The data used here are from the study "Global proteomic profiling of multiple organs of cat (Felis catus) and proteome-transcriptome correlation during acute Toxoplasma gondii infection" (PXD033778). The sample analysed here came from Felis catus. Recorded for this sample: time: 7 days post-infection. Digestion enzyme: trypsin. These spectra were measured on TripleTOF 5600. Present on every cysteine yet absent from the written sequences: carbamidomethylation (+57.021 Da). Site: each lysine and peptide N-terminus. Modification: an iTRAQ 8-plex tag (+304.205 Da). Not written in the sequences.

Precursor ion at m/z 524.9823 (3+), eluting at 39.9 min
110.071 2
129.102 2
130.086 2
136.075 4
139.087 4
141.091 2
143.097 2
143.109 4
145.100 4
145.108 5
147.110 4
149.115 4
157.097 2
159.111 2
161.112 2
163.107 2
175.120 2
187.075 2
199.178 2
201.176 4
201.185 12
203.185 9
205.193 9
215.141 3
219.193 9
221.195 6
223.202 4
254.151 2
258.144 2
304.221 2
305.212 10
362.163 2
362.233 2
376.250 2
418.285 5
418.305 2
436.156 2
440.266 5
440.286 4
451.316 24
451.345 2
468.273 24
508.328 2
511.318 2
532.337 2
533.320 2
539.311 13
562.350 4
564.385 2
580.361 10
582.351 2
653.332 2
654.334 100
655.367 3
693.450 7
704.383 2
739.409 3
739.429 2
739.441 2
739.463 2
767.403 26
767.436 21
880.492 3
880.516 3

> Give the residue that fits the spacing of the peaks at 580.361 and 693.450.
The observed gap, 113.089, agrees with the residue mass of leucine or isoleucine (L/I), 113.084.

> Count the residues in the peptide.
It has 8 residues.

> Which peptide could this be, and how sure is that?
YADLLLEK
Match probability: 0.99

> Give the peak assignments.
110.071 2 unassigned
129.102 2 unassigned
130.086 2 unassigned
136.075 4 Imm-Y
139.087 4 unassigned
141.091 2 unassigned
143.097 2 unassigned
143.109 4 unassigned
145.100 4 unassigned
145.108 5 unassigned
147.110 4 unassigned
149.115 4 unassigned
157.097 2 unassigned
159.111 2 unassigned
161.112 2 unassigned
163.107 2 unassigned
175.120 2 unassigned
187.075 2 unassigned
199.178 2 unassigned
201.176 4 unassigned
201.185 12 unassigned
203.185 9 unassigned
205.193 9 unassigned
215.141 3 unassigned
219.193 9 unassigned
221.195 6 unassigned
223.202 4 unassigned
254.151 2 unassigned
258.144 2 unassigned
304.221 2 unassigned
305.212 10 whole tag
362.163 2 unassigned
362.233 2 unassigned
376.250 2 unassigned
418.285 5 unassigned
418.305 2 unassigned
436.156 2 unassigned
440.266 5 unassigned
440.286 4 a1
451.316 24 y1
451.345 2 unassigned
468.273 24 b1
508.328 2 unassigned
511.318 2 a2
532.337 2 unassigned
533.320 2 unassigned
539.311 13 b2
562.350 4 y2-H2O
564.385 2 unassigned
580.361 10 y2
582.351 2 unassigned
653.332 2 unassigned
654.334 100 b3
655.367 3 unassigned
693.450 7 y3
704.383 2 unassigned
739.409 3 unassigned
739.429 2 a4
739.441 2 unassigned
739.463 2 unassigned
767.403 26 unassigned
767.436 21 b4
880.492 3 unassigned
880.516 3 b5

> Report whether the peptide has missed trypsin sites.
The peptide contains none.

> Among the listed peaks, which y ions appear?
y1, y2 and y3.

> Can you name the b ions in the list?
b1, b2, b3, b4 and b5.